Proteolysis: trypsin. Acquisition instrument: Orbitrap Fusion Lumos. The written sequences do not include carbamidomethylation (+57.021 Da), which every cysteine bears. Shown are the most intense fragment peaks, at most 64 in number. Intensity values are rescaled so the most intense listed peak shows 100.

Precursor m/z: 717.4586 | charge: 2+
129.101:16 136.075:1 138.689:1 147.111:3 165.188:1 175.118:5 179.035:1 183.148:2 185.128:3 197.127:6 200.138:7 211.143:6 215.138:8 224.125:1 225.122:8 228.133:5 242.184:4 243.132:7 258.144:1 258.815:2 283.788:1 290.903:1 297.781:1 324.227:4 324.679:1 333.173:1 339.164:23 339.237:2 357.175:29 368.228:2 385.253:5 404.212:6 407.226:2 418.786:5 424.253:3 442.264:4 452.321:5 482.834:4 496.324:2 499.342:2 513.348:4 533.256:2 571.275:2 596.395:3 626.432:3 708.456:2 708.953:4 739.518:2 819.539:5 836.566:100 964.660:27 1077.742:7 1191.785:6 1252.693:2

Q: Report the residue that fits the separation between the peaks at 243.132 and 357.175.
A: The gap amounts to 114.043; the matching residue is asparagine (N) at residue mass 114.043.

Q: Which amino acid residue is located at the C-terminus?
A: Arginine (R)

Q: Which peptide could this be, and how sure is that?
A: ELNIKPIIKPIR
Reliability: almost certain, 99%
Could also be: none

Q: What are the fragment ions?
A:
  175.118 y1
  183.148 internal-PI-28
  200.138 internal-LN-28
  211.143 internal-PI
  215.138 a2
  225.122 b2-18
  228.133 internal-LN
  242.184 internal-IK
  243.132 b2
  324.227 internal-PII
  339.164 b3-18
  339.237 internal-IKP
  357.175 b3
  368.228 y3-17
  385.253 y3
  418.786 y7(2+)
  452.321 internal-IKPI
  482.834 y8(2+)
  496.324 y4-17
  513.348 y4
  596.395 y10(2+)
  626.432 y5
  708.456 precursor-18(2+)
  739.518 y6
  819.539 y7-17
  836.566 y7
  964.660 y8
  1077.742 y9
  1191.785 y10

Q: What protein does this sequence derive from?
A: Peptidase T (pepT, A5FHU2), residues 347 to 358.

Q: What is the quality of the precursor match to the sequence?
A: Taking 717.4638 as the calculated m/z, the error equals -7.2 ppm.

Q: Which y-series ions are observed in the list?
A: y1, y3, y4, y5, y6, y7, y8, y9 and y10.

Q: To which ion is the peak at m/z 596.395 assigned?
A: Peak m/z 596.395 -> y10(2+): the last 10 residues (NIKPIIKPIR), charge 2+.